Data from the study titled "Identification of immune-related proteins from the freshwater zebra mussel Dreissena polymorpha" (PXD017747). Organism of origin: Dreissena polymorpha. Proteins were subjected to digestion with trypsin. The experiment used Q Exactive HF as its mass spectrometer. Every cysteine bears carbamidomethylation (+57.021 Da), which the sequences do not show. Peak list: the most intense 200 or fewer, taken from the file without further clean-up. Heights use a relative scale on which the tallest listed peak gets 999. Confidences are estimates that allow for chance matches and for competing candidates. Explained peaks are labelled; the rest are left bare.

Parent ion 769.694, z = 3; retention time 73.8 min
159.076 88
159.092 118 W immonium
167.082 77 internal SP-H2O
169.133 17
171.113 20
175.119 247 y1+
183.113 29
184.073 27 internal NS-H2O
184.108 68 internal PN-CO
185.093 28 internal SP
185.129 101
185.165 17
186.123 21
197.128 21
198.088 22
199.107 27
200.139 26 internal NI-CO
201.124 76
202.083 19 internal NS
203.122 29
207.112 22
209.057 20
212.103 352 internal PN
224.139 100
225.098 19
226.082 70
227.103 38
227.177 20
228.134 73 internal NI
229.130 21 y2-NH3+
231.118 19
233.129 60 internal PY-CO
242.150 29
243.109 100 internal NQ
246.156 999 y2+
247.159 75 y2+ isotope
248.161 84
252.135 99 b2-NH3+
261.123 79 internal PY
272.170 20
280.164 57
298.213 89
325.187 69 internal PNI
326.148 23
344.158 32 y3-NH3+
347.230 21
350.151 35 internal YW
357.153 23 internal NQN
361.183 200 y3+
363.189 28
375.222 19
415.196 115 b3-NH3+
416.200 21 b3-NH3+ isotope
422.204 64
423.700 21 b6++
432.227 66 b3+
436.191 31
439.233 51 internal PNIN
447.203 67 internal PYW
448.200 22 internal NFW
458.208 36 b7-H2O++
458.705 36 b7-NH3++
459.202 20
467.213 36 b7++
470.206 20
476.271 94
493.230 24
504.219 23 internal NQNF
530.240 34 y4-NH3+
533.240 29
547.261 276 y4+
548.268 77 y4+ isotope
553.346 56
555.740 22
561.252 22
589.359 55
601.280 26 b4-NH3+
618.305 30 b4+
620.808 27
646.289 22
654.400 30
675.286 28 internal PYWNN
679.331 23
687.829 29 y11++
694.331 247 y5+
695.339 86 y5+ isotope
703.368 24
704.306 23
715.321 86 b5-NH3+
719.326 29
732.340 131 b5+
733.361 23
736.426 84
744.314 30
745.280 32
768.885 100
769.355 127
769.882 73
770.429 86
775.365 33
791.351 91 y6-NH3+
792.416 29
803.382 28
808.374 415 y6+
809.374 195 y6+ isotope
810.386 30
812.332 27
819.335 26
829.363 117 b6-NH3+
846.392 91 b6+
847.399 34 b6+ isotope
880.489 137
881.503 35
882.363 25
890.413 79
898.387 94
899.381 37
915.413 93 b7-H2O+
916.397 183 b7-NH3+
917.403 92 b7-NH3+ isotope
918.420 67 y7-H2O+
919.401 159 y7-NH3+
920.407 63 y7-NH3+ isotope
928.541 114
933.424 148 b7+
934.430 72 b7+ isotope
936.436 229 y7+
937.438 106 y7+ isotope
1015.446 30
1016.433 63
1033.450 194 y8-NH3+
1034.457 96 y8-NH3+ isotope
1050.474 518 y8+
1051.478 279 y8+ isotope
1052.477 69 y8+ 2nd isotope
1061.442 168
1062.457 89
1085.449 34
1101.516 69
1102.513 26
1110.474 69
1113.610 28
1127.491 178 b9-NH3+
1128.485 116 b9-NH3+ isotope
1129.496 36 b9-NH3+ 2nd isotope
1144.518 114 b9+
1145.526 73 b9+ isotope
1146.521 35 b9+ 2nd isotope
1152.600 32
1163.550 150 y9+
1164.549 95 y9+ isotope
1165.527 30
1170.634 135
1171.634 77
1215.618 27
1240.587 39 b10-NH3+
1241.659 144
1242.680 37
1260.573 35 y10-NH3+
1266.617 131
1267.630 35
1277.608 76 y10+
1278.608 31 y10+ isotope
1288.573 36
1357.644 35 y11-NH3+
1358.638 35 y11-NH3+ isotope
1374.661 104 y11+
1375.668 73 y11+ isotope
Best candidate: (+43.01)-KPYWNNSPNINQNFWDAR [80%]; else K(+43.01)PYWNNSPNINQNFWDAR [5%]
Localization is not certain.
Protein's organism: Dreissena polymorpha